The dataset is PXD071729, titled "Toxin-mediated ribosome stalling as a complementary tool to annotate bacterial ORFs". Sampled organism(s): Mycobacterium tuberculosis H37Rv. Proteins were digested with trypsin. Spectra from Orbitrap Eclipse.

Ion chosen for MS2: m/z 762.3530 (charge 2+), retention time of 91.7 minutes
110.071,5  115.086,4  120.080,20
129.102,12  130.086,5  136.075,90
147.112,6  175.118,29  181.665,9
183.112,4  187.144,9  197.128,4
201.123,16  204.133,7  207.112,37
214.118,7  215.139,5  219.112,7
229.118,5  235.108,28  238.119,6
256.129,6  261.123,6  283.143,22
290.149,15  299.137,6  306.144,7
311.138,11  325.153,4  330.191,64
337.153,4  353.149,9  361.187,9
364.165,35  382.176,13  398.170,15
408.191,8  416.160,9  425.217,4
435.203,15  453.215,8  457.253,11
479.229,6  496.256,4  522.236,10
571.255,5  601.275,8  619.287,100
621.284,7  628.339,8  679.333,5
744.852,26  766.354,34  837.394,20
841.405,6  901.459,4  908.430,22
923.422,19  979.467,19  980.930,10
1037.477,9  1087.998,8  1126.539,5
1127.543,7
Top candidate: AYYFAAAFPSAC(+57.02)GK
Reliability: 99%
Other candidates: n/a
Calculated mass: 1522.6915 Da
Bond coverage: 12 of 13
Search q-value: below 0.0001
Source protein: Phosphoenolpyruvate carboxykinase [GTP] (pckG, P9WIH3)
Protein positions: 262-275
Species: Mycobacterium tuberculosis
Precursor neutral mass: 1522.691 Da
Order not fixed by the main ion series: A1-Y2
Peak labels: 120.080 = immonium F, 129.102 = y1-H2O, 130.086 = y1-NH3, 136.075 = immonium Y, 147.112 = y1, 204.133 = y2, 207.112 = a2, 214.118 = int(AAA), 219.112 = int(FA), 235.108 = b2, 238.119 = int(PSA-H2O), 256.129 = int(PSA), 283.143 = int(YF-CO), 290.149 = int(FAA), 311.138 = int(YF), 361.187 = int(FAAA), 364.165 = y3, 382.176 = int(YFA), 398.170 = b3, 416.160 = int(PSAC(+57.02)), 435.203 = y4, 453.215 = int(YFAA), 522.236 = y5, 601.275 = y6-H2O, 619.287 = y6, 766.354 = y7, 837.394 = y8, 908.430 = y9, 979.467 = y10, 1126.539 = y11